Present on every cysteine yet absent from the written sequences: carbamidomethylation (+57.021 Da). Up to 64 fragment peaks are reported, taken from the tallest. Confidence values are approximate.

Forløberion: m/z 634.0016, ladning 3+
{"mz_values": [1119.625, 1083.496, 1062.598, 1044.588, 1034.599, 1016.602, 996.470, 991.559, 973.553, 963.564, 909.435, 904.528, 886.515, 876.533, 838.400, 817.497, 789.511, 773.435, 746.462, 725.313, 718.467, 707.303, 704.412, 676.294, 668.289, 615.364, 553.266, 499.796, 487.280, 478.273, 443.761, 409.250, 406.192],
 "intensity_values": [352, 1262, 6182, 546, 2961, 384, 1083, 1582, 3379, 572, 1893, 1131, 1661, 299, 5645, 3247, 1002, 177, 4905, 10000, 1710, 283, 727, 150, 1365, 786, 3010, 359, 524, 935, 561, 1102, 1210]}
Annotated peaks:
y4: 406.19
b7^2+: 409.25
b8-H2O^2+: 443.76
b9-H2O^2+: 487.28
y5: 553.27
b5-H2O: 615.36
y6: 668.29
y7-H2O: 707.30
a6: 718.47
y7: 725.31
b6: 746.46
b7: 817.50
y8: 838.40
a8: 876.53
b8-H2O: 886.52
b8: 904.53
y9: 909.44
a9: 963.56
b9-H2O: 973.55
b9: 991.56
y10: 996.47
a10: 1034.60
b10-H2O: 1044.59
b10: 1062.60
y11: 1083.50
Sequence: LRLYSIASSAIGDFGDSK
Posterior probability: 0.99
Elemental formula: C84H134N22O28 | Theoretical neutral mass: 1898.9738 Da | Error: +4.8 ppm | Cleavages seen: 9 of 17 | Neutral mass: 1898.983 Da

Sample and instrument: This one is from Arabidopsis thaliana. Conditions of this sample: strain: Col-0; time: 2.5 weeks growth; medium: soil, 16 hour photoperiod. Proteins were subjected to digestion with trypsin. The experiment used Q Exactive as its mass spectrometer.